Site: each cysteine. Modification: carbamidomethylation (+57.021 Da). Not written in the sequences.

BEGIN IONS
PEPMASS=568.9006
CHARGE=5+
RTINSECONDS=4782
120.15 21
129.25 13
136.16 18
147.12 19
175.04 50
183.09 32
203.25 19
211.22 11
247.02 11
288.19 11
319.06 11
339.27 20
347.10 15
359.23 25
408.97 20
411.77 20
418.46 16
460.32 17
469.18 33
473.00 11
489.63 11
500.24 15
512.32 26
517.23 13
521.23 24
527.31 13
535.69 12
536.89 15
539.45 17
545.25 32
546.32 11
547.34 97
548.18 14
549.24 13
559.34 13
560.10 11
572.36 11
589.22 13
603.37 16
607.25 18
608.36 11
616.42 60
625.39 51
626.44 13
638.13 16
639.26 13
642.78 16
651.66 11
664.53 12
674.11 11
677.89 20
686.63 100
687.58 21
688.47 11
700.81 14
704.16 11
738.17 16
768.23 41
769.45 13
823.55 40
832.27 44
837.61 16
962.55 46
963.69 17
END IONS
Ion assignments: 175.04 = y1 +R, 686.63 = y12++, 768.23 = y13++ +Y, 832.27 = y14++ +Q, 625.39 = y16+++ +PL, 603.37 = b6, 120.15 = immonium F, 136.16 = immonium Y
Best candidate: MVPFAGYAMPLQYPAGLLKEHLHTR
Probability correct: 90%
Lower-ranked matches: -
Chemical formula: C132H202N34O32S2 | Theoretical neutral mass: 2839.4666 Da | Precursor mass error: +0.0 ppm | Matched intensity: 24% | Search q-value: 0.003 | Protein's organism: Methylorubrum extorquens | Observed mass: 2839.467 Da | Order not shown by the fragments: M1-G6, Y7-M9, P10-L11, P14-T24

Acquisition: The sample was prepared from Methylorubrum extorquens PA1. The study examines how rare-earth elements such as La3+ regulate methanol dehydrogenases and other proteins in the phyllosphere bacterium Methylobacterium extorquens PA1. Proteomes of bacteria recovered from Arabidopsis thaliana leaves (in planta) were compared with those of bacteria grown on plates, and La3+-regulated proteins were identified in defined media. Sample conditions: strain: PA1; material: bacterial cells. Digestion was done with trypsin. Run on Orbitrap Fusion, fragmented with HCD. Fragment masses are of low resolution, good to about 0.5 m/z.